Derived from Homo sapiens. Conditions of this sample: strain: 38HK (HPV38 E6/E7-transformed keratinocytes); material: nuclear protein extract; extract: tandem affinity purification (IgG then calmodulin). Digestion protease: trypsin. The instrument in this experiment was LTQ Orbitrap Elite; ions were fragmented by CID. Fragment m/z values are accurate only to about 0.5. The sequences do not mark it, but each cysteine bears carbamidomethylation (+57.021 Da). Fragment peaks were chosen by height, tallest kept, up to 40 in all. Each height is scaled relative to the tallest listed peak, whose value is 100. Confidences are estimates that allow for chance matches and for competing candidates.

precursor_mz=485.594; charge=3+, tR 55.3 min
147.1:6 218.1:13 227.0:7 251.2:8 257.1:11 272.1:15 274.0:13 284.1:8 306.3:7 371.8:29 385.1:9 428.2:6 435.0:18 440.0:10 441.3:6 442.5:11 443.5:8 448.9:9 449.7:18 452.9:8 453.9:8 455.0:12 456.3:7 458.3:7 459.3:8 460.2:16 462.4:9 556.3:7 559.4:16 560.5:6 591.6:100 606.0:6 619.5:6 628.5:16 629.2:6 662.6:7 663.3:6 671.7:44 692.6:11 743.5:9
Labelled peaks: y1 147.1, y2 218.1, b2 274.0, b5(2+) 306.3, b8(2+) 448.9, b4-H2O 456.3, y4 460.2, y5 559.4, y5 isotope 560.5, y11(2+) 591.6, b11(2+) 619.5, y12(2+) 671.7
Match: LCSLHDGLVLEAK
Chance of being right: 0.99
Modifications: only the fixed ones; Molecular formula: C63H107N17O20S; Theoretical neutral mass: 1453.7599 Da; Intensity explained: 46%; Cleavages seen: 7 of 12; Protein: Retinoblastoma-like protein 2 (RBL2, Q08999); Species: Homo sapiens